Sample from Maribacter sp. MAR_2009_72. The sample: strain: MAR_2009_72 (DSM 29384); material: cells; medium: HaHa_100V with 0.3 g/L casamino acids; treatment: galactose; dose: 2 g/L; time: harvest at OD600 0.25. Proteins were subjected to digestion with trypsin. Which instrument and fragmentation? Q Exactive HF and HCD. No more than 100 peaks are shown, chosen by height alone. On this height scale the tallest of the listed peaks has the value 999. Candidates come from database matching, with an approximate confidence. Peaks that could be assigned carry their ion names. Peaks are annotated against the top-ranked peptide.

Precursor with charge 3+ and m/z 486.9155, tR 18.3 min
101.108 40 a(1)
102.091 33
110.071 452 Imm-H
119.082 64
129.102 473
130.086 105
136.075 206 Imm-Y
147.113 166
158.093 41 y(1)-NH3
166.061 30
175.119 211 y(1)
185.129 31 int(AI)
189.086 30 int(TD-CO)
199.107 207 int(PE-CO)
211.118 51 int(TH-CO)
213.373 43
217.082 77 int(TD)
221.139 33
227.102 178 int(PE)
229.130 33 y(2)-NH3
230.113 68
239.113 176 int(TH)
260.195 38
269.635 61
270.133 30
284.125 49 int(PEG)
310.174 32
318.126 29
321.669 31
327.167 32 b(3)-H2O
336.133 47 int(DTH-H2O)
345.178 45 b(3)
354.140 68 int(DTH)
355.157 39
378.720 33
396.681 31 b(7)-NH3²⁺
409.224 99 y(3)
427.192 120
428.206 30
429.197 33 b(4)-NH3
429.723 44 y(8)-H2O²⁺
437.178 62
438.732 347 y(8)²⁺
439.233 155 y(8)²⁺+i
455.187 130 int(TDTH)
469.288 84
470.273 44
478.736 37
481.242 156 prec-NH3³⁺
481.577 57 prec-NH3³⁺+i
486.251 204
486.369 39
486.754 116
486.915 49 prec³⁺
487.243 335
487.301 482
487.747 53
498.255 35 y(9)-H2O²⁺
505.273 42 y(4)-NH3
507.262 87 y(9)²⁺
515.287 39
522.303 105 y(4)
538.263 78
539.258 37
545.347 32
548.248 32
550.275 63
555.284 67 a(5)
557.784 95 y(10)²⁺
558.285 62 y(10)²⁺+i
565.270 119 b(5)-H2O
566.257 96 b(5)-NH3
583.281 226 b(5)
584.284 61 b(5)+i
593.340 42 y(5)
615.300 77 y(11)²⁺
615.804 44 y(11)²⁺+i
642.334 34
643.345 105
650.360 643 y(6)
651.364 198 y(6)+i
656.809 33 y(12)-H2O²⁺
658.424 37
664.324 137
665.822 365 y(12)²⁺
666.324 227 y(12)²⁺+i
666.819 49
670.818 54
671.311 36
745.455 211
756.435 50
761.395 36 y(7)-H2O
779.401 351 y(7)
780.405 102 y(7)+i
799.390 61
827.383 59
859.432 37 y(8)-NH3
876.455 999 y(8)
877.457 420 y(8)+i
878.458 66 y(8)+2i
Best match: KTDTHPEGAIYAR
Probability correct: 0.99
Alternative assignments: none close
Chemical formula: C63H99N19O21 | Share of listed intensity explained: 66% | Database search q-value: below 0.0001 | Measured neutral mass: 1457.725 Da